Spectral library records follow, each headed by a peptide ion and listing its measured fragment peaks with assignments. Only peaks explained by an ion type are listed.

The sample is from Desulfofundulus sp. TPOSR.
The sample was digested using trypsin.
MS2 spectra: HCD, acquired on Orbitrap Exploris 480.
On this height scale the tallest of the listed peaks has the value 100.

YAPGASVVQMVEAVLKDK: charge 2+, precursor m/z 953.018
129.103=7 y1-H2O+
136.078=5 imm. Y
155.084=4 internal-PG
207.114=4 a2+
226.120=7 internal-APG
235.109=4 b2+
262.141=5 y2+
412.219=9 internal-PGASV
460.225=4 b5+
503.321=7 y4+
802.476=5 y7+
826.966=7 y16-H2O++
827.459=8 y16-NH3++
835.966=100 y16++
871.488=9 y17++
1032.576=4 y9+
1160.643=12 y10+
1259.702=20 y11+
1358.798=7 y12+
1445.813=5 y13+
1670.913=7 y16+
Assignment confidence: high

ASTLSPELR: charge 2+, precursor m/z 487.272
131.082=9 a2+
173.130=3 internal-LS-CO
175.119=11 y1+
187.145=18 internal-TL-CO
197.130=5 internal-TL-H2O
201.125=10 internal-LS
215.140=7 internal-TL
242.115=28 b3-H2O+
257.655=8 y4++
260.125=4 b3+
284.162=5 internal-STL-H2O
288.204=19 y2+
302.171=4 internal-STL
348.707=4 y6-H2O++
355.199=4 b4-H2O+
417.248=3 y3+
497.276=3 y4-NH3+
514.301=56 y4+
584.304=4 y5-NH3+
601.333=100 y5+
714.417=39 y6+
815.468=20 y7+
902.497=6 y8+
Assignment confidence: high

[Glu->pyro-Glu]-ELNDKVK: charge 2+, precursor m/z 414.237
101.108=4 imm. K
129.103=100 y1-H2O+
130.087=49 y1-NH3+
147.113=80 y1+
197.130=97 a2+
225.124=24 b2+
228.173=8 y2-H2O+
230.080=5 internal-ND
244.131=10 internal-DK
246.182=33 y2+
293.665=9 y5-NH3++
302.181=19 y5++
339.165=19 b3+
343.198=6 internal-DKV
358.174=8 internal-NDK
358.721=8 y6++
374.279=31 y3+
405.228=19 precursor-H2O++
405.724=35 precursor-NH3++
454.196=14 b4+
457.243=15 internal-NDKV
489.306=44 y4+
564.283=11 b5-H2O+
565.266=6 b5-NH3+
582.294=7 b5+
586.322=34 y5-NH3+
603.349=48 y5+
653.367=5 a6+
663.348=11 b6-H2O+
681.357=39 b6+
Assignment confidence: fairly high